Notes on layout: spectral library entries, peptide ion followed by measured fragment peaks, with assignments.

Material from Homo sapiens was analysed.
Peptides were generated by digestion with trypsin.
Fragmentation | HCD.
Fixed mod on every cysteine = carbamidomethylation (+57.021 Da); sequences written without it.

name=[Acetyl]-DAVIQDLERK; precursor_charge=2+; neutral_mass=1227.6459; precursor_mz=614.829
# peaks
101.070[26] <imm(Q)>
102.055[27] <imm(E)>
110.071[119]
120.080[53]
129.102[67] <y(1)-H2O+>
130.086[47] <y(1)-NH3+>
136.075[121]
147.113[95] <y(1)+>
155.081[25]
157.097[30]
159.076[26]
159.091[35]
169.060[25]
171.112[38] <internal AV>
183.076[49]
185.164[48]
187.071[41]
197.055[40]
199.180[27]
201.087[413] <a(2)+>
201.123[26]
211.071[146] <b(2)-H2O+>
229.082[1000] <b(2)+>
244.094[25] <internal QD>
244.166[64]
245.905[23]
251.103[42]
268.092[26]
286.139[40]
300.156[134] <a(3)+>
303.213[52] <y(2)+>
310.140[103] <b(3)-H2O+>
328.150[449] <b(3)+>
357.175[26] <internal IQD>
385.711[26] <y(6)-H2O++>
386.207[25] <y(6)-NH3++>
394.715[40] <y(6)++>
432.256[44] <y(3)+>
433.739[30]
441.234[32] <b(4)+>
451.260[186] <y(7)++>
472.254[23]
492.776[32]
500.794[89] <y(8)++>
536.309[40] <y(9)++>
545.342[129] <y(4)+>
605.818[39] <precursor-H2O++>
660.369[248] <y(5)+>
675.355[32]
704.356[29]
718.872[25]
759.356[26]
763.355[28]
770.415[53] <y(6)-H2O+>
771.394[77] <y(6)-NH3+>
773.409[42]
788.426[700] <y(6)+>
798.374[22]
866.479[36]
883.506[28] <y(7)-H2O+>
884.483[36] <y(7)-NH3+>
891.091[23]
901.510[854] <y(7)+>
1000.576[174] <y(8)+>
Chance of being right: 99%

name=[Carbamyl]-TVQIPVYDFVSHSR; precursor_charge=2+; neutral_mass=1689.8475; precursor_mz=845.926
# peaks
120.080[195] <imm(F)>
129.102[114]
130.086[38]
136.075[118] <imm(Y)>
145.060[29] <b(1)+>
147.113[38]
166.060[21]
169.133[78] <internal PV-CO>
173.128[93]
175.118[99] <y(1)+>
183.112[24]
183.148[21] <internal IP-CO>
185.164[35]
187.143[23]
197.127[79] <internal PV>
198.122[21]
199.180[35]
201.122[106]
209.102[21]
211.142[20] <internal IP>
212.102[23]
213.159[67]
218.149[23]
225.097[22] <internal SH>
226.118[267] <b(2)-H2O+>
227.100[22]
227.175[41]
228.134[243] <internal VQ>
233.163[27]
235.118[40]
242.149[70] <internal QI>
243.133[20]
244.128[108] <b(2)+>
261.155[165]
283.142[22]
286.140[19]
311.134[33]
329.180[166]
372.187[310] <b(3)+>
399.207[21] <y(3)+>
475.216[20] <internal PVYD>
485.270[31] <b(4)+>
491.222[22]
585.304[22] <y(5)+>
598.275[23]
603.797[146] <y(10)++>
660.334[26] <y(11)++>
670.285[41]
703.323[24]
706.425[27]
732.371[106] <y(6)+>
749.390[23]
766.335[23]
799.368[24]
981.512[22]
1004.571[23]
1010.460[103] <y(8)+>
1188.554[32]
1206.584[1000] <y(10)+>
1236.571[26]
1317.680[36]
1319.673[81] <y(11)+>
1333.670[24]
1407.678[30]
Chance of being right: 99%

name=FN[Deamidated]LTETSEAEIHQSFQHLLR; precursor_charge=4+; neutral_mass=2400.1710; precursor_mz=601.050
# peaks
171.113[141]
175.119[214] <y(1)+>
185.093[147]
187.072[101]
187.144[246] <internal LT-CO>
189.087[135] <internal TS>
191.118[130]
197.129[161] <internal LT-H2O>
201.124[390] <internal N[Deamidated]L-CO>
203.103[582] <internal TE-CO>
213.087[260] <internal TE-H2O>
215.139[217] <internal LT>
217.098[384]
229.119[152] <internal N[Deamidated]L>
231.098[513] <internal TE>
235.108[667] <a(2)+>
263.103[955] <b(2)+>
284.125[108]
286.140[125]
288.203[162] <y(2)+>
312.154[106]
332.146[80] <internal TET>
376.187[119] <b(3)+>
401.287[157] <y(3)+>
459.221[86] <b(4)-H2O+>
477.237[103] <b(4)+>
492.263[121]
493.601[96] <y(12)+++>
538.347[215] <y(4)+>
539.786[129]
565.960[83]
583.316[605] <y(9)++>
599.309[158] <y(15)+++>
630.647[117]
636.319[137]
636.653[224]
639.858[366] <y(10)++>
666.407[150] <y(5)+>
669.997[145]
704.380[242] <y(11)++>
731.386[94] <y(12)-NH3++>
737.891[151]
739.897[618] <y(12)++>
795.410[147] <y(13)-H2O++>
804.420[331] <y(13)++>
807.412[199]
813.480[164] <y(6)+>
839.427[112] <y(14)-NH3++>
847.934[729] <y(14)++>
889.456[86] <y(15)-H2O++>
889.950[120] <y(15)-NH3++>
898.458[1000] <y(15)++>
899.949[123]
900.503[462] <y(7)+>
920.492[93]
923.417[142]
953.972[113] <y(16)-H2O++>
954.474[146] <y(16)-NH3++>
962.979[383] <y(16)++>
1013.504[360] <y(17)++>
1028.563[533] <y(8)+>
1078.568[128]
1165.624[457] <y(9)+>
1278.708[129] <y(10)+>
Chance of being right: 99%